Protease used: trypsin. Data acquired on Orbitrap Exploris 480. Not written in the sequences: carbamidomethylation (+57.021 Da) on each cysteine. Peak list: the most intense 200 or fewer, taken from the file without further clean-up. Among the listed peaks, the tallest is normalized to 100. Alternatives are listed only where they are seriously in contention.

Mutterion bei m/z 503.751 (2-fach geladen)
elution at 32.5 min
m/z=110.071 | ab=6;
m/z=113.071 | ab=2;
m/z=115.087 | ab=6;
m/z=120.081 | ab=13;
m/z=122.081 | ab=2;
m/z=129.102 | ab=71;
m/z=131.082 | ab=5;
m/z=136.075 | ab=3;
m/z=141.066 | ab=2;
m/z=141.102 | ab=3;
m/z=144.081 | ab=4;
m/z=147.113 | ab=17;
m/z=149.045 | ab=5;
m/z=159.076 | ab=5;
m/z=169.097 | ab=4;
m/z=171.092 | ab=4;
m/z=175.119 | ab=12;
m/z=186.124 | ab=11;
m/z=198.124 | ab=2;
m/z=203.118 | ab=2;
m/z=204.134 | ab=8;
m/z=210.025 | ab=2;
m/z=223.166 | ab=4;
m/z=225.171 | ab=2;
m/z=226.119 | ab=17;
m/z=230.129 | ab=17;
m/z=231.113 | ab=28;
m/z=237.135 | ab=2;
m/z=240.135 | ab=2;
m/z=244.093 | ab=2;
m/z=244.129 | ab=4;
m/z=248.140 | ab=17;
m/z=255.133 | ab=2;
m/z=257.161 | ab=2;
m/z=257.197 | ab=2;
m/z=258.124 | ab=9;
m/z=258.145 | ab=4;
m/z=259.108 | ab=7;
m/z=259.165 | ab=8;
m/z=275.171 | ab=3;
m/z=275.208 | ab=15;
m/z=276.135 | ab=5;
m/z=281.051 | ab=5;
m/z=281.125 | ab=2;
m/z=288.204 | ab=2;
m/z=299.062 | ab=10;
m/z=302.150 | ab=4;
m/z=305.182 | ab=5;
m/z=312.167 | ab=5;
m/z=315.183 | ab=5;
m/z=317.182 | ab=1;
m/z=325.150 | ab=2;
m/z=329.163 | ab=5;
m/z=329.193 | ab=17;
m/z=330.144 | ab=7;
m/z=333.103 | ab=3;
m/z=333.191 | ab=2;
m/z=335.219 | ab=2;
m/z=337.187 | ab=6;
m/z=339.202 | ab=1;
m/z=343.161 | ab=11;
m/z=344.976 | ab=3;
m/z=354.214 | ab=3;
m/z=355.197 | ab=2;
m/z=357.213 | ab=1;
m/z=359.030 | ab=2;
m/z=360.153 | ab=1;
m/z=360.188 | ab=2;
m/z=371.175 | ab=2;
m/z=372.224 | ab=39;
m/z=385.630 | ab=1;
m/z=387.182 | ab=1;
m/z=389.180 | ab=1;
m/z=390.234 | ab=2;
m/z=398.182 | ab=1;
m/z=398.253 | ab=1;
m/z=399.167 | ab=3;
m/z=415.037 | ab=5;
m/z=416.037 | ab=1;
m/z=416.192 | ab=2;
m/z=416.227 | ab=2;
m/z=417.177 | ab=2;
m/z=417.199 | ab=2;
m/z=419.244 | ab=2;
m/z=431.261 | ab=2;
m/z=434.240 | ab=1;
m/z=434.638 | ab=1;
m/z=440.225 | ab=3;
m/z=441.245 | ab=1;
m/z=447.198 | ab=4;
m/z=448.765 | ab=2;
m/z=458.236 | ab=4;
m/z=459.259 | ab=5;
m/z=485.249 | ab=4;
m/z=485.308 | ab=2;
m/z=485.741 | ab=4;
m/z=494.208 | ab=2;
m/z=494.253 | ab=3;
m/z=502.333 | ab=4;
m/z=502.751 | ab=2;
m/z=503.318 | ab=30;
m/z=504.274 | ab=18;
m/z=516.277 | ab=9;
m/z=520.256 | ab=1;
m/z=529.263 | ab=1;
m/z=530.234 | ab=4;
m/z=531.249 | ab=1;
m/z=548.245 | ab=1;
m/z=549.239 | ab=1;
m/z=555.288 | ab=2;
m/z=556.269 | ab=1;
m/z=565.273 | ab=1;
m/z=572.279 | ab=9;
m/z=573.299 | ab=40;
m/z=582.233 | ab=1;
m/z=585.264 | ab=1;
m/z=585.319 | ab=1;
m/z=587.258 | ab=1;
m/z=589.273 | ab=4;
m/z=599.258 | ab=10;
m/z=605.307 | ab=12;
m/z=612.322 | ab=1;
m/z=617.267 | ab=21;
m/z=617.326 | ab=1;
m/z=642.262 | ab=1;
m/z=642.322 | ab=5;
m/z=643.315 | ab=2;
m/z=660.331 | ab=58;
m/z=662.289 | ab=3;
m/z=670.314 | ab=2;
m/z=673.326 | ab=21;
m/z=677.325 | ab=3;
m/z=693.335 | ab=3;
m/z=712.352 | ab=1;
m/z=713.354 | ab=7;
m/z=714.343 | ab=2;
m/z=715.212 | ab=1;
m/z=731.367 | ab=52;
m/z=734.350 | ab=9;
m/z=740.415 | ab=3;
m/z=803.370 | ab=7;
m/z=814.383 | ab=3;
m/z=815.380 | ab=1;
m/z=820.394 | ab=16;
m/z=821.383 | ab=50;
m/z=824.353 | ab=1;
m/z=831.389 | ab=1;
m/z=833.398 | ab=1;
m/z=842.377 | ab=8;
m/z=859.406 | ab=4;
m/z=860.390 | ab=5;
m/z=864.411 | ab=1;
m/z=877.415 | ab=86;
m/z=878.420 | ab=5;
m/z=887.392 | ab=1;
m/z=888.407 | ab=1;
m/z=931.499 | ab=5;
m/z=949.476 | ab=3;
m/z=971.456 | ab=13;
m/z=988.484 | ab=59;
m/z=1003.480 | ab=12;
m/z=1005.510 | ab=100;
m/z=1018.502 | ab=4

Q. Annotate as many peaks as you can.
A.
* 147.113 = y1
* 275.171 = y2
* 372.224 = y3
* 459.259 = y4
* 516.277 = y5
* 573.299 = y6
* 660.331 = y7
* 731.367 = y8
* 276.135 = b2
* 548.245 = b6
* 860.390 = b9
* 129.102 = y1-H2O
* 257.161 = y2-H2O
* 258.145 = y2-NH3
* 354.214 = y3-H2O
* 355.197 = y3-NH3
* 441.245 = y4-H2O
* 555.288 = y6-H2O
* 556.269 = y6-NH3
* 642.322 = y7-H2O
* 713.354 = y8-H2O
* 714.343 = y8-NH3
* 258.124 = b2-H2O
* 259.108 = b2-NH3
* 329.163 = b3-H2O
* 330.144 = b3-NH3
* 416.192 = b4-H2O
* 417.177 = b4-NH3
* 530.234 = b6-H2O
* 617.267 = b7-H2O
* 842.377 = b9-H2O
* 248.140 = a2
* 120.081 = Imm-F

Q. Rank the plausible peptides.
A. QFASGGSPQK
Confidence: confident, 99%
Competing matches: none close

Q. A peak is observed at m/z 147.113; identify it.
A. The peak at m/z 147.113 is assigned to y1, which represents the last residue (K), charge 1+.

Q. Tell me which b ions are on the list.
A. b2, b6 and b9.